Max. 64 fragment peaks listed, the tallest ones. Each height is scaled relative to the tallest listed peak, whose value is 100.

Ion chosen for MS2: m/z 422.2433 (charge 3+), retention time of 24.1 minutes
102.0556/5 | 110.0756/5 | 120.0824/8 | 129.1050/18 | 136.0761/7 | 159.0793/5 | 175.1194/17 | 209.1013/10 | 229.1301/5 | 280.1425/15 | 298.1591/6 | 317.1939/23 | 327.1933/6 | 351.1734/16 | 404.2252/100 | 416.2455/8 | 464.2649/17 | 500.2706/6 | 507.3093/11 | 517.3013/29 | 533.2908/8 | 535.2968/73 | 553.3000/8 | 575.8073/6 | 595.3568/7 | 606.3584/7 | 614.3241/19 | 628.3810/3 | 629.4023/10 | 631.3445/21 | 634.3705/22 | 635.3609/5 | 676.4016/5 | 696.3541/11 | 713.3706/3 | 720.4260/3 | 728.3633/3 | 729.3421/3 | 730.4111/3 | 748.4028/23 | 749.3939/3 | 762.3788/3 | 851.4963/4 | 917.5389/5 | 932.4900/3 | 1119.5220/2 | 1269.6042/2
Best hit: AHAALAVNISAAR (high)
PTMs: none | Molecular formula: C54H93N19O16 | Error: +2.6 ppm | Bonds covered: 10 of 12 | Precursor neutral mass: 1263.708 Da
Annotation:
102.0556/5 <none> | 110.0756/5 <none> | 120.0824/8 <none> | 129.1050/18 <none> | 136.0761/7 <none> | 159.0793/5 <none> | 175.1194/17 <y1> | 209.1013/10 <b2> | 229.1301/5 <y2-NH3> | 280.1425/15 <b3> | 298.1591/6 <none> | 317.1939/23 <y3> | 327.1933/6 <none> | 351.1734/16 <b4> | 404.2252/100 <y4> | 416.2455/8 <prec-H2O³⁺> | 464.2649/17 <b5> | 500.2706/6 <none> | 507.3093/11 <none> | 517.3013/29 <y5> | 533.2908/8 <none> | 535.2968/73 <b6> | 553.3000/8 <none> | 575.8073/6 <none> | 595.3568/7 <none> | 606.3584/7 <none> | 614.3241/19 <y6-NH3> | 628.3810/3 <none> | 629.4023/10 <none> | 631.3445/21 <y6> | 634.3705/22 <b7> | 635.3609/5 <none> | 676.4016/5 <none> | 696.3541/11 <none> | 713.3706/3 <none> | 720.4260/3 <none> | 728.3633/3 <none> | 729.3421/3 <none> | 730.4111/3 <y7> | 748.4028/23 <b8> | 749.3939/3 <none> | 762.3788/3 <none> | 851.4963/4 <none> | 917.5389/5 <none> | 932.4900/3 <none> | 1119.5220/2 <none> | 1269.6042/2 <none>

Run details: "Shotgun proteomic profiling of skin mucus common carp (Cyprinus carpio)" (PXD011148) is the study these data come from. The sample analysed here came from Cyprinus carpio. Experimental condition: material: skin mucus; treatment: non-exposed control; group: non-exposed control. Peptides were produced with trypsin as the protease. Which instrument? TripleTOF 5600.